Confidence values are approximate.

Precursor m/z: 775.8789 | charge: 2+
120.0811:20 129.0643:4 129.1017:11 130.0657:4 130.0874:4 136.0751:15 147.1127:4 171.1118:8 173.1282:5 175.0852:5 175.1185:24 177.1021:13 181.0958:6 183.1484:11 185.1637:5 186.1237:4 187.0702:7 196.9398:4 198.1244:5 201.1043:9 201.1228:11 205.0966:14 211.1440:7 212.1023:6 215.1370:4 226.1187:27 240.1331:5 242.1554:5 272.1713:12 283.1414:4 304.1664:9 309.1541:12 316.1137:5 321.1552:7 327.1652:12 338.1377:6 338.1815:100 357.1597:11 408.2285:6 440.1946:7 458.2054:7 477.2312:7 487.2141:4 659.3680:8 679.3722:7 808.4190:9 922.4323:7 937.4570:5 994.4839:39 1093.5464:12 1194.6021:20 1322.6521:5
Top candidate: MPQTVGEELLDYR
Confidence in the match: near certain, 99%
Also possible: none found
Formula: C67H107N17O23S
Theoretical neutral mass: 1549.7446 Da
Backbone bonds with an ion: 9 of 12
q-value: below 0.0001
Source protein: Chromosome partition protein (mukB, B4ET39)
Position in protein: 1330-1342
Taxon: Proteus mirabilis
Precursor neutral mass: 1549.743 Da
Residues the ladder does not order: M1-P2, L9-D11
Assignments: y1 175.12 | y2 338.18 | y5 679.37 | y6 808.42 | y7 937.46 | y8 994.48 | y9 1093.55 | y10 1194.60 | y11 1322.65 | b3 357.16 | b4 458.21 | y2-NH3 321.16 | b4-H2O 440.19 | a2 201.10 | internal-TV-CO 173.13 | internal-GE 187.07 | internal-PQ-CO 198.12 | internal-TV 201.12 | internal-PQ 226.12 | internal-PQT-H2O 309.15 | internal-GEE 316.11 | internal-PQT 327.17 | immonium Y 136.08

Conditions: Species in the dataset: Candida albicans and Proteus mirabilis HI4320. Sample conditions: strain: HI4320; medium: KBM cell culture medium; treatment: none (unconditioned medium); time: 5 h. Proteolytic enzyme: trypsin. MS/MS acquired on Q Exactive HF.